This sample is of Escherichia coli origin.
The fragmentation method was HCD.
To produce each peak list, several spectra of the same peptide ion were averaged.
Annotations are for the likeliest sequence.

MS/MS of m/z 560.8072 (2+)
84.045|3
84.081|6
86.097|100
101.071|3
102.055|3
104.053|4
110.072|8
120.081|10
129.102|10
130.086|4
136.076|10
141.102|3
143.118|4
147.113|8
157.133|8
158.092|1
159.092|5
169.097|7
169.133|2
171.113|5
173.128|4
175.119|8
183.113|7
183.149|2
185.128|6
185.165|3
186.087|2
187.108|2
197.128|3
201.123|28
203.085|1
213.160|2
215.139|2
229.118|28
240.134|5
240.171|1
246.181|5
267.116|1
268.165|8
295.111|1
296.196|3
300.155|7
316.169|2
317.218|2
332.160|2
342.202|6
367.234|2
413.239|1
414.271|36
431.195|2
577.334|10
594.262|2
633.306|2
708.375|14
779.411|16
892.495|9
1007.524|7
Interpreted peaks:
y1 +K: 147.11
y2 +V: 246.18
y3 +A: 317.22
y4 +P: 414.27
y5 +Y: 577.33
y6 +M: 708.38
y7 +A: 779.41
y8 +L: 892.50
y9 +D: 1007.52
b2 +ID: 229.12
b3 +L: 342.20
b4 +A: 413.24
y1-H2O: 129.10
y1-NH3: 130.09
a2: 201.12
int PA-CO: 141.10
int AV-CO: 143.12
int LA-CO: 157.13
int PA: 169.10
int AV: 171.11
int LA: 185.13
int AM: 203.09
int MY-CO: 267.12
int PAV: 268.17
int MY: 295.11
int DLA: 300.16
int LAM: 316.17
int YPA: 332.16
int DLAM: 431.20
K-NH3 immonium: 84.08
L/I immonium: 86.10
M immonium: 104.05
Y immonium: 136.08
Putative IDs:
  IDLAMYPAVK, probability 99%
Modified residues: none
Chemical formula: C52H85N11O14S
Source protein: Disulfide-bond oxidoreductase YfcG (yfcG, P77526)
Species: Escherichia coli